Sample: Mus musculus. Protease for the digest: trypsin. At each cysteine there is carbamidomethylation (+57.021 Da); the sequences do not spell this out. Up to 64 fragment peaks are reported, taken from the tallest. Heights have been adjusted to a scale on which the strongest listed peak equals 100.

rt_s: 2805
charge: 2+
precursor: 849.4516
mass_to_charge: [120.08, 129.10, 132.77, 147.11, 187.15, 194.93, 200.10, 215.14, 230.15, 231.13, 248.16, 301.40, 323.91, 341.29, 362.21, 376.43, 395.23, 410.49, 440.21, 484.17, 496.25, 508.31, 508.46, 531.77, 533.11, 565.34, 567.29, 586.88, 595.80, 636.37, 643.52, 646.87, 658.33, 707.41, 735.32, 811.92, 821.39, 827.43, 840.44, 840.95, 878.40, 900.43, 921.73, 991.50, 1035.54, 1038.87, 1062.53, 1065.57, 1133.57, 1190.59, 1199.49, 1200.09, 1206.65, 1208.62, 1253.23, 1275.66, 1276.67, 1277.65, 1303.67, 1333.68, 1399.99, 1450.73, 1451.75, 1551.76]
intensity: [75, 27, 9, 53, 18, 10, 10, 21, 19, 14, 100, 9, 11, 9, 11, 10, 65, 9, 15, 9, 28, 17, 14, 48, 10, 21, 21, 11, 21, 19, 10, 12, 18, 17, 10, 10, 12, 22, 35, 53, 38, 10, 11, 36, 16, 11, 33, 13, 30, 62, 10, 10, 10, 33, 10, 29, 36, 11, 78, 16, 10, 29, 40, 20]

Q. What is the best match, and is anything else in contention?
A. RANNTTYGLAAGLFTK
Confidence in the match: confident, 99%
Other possibilities: none found

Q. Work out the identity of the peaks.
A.
248.16	y_2
1303.67	b_13
120.08	Imm-F
395.23	y_3
1190.59	b_12
147.11	y_1
840.95	precursor-NH3^2
531.77	b_10^2
878.40	b_8
991.50	b_9
840.44	precursor-H2O^2
1062.53	b_10
1133.57	b_11
1450.73	b_14
496.25	b_9^2
129.10	y_1-H2O
565.34	y_5
567.29	b_11^2
595.80	b_12^2
1551.76	b_15
230.15	y_2-H2O
636.37	y_6
658.33	b_6
707.41	y_7
508.31	y_4
231.13	y_2-NH3
821.39	b_7
362.21	int(LFT)
200.10	int(AAG)

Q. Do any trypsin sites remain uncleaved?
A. The chain stayed uncut after R1, which makes 1.